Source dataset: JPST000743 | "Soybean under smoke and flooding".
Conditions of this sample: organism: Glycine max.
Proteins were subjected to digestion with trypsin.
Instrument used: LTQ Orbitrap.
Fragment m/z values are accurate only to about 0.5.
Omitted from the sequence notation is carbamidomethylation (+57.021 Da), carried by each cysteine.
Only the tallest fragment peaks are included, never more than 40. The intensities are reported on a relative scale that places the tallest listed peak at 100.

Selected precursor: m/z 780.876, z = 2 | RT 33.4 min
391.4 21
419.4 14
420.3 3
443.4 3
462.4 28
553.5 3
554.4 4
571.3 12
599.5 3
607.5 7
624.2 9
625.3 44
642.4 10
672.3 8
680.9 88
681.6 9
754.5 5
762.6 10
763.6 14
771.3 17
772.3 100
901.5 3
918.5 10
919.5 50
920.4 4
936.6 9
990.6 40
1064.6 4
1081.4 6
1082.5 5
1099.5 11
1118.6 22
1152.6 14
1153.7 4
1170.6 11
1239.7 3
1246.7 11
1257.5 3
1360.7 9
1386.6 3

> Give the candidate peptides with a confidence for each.
TVNQQAFFYASER - 0.99

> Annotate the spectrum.
391.4 = y3, 462.4 = y4, 625.3 = y5, 919.5 = y7, 990.6 = y8, 1118.6 = y9, 1246.7 = y10, 1360.7 = y11, 680.9 = y11^2, 443.4 = b4, 571.3 = b5, 642.4 = b6, 936.6 = b8, 1099.5 = b9, 1170.6 = b10, 1257.5 = b11, 1386.6 = b12, 607.5 = y5-H2O, 754.5 = y6-H2O, 901.5 = y7-H2O, 553.5 = b5-H2O, 554.4 = b5-NH3, 918.5 = b8-H2O, 1152.6 = b10-H2O, 1239.7 = b11-H2O, 624.2 = b6-H2O or y10^2, 920.4 = y7 isotope

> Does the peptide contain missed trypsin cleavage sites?
There are none.

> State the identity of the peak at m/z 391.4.
The peak at m/z 391.4 is y3: the last 3 residues (SER), charge 1+.

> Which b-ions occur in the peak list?
b4, b5, b6, b8, b9, b10, b11 and b12.

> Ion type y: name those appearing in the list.
y3, y4, y5, y7, y8, y9, y10 and y11.